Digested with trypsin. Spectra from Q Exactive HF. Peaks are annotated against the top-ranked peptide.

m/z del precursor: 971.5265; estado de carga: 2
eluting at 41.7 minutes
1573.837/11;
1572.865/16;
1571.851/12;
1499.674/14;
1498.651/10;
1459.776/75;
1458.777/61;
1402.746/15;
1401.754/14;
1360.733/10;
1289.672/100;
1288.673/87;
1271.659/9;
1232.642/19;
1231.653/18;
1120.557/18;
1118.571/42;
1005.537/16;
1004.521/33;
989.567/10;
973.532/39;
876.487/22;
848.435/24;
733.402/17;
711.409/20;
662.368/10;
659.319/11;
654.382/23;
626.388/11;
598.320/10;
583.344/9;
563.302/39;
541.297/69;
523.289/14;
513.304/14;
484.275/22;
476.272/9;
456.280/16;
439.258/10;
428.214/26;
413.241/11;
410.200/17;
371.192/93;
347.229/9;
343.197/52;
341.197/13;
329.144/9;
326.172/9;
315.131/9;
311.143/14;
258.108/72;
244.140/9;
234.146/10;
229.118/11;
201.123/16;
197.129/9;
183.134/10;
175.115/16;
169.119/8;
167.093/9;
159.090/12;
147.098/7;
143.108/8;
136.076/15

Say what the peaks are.
1289.672	y13 isotope
371.192	b4
1288.673	y13
1459.776	y15 isotope
258.108	b3
541.297	b6
1458.777	y15
343.197	a4
1118.571	y11
563.302	y5
1004.521	y10
848.435	y8
654.382	b7
484.275	b5
711.409	b8
1231.653	y12
733.402	y7
201.123	int(LS)
1572.865	y16 isotope
456.280	a5
1402.746	y14 isotope
1401.754	y14
523.289	b6-H2O
513.304	a6
1571.851	y16
626.388	a7
229.118	int(DI)
413.241	int(ADII)
662.368	y6
234.146	y2
347.229	y3
1271.659	y13-NH3
476.272	y4

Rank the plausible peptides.
* AADIIGIGINGVDAVSELSK (0.99)

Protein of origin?
L-arabinose-binding periplasmic protein (araF, P02924), residues 246 to 265.

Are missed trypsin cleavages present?
The peptide contains none.

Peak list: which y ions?
y2, y3, y4, y5, y6, y7, y8, y10, y11, y12, y13, y14, y15 and y16.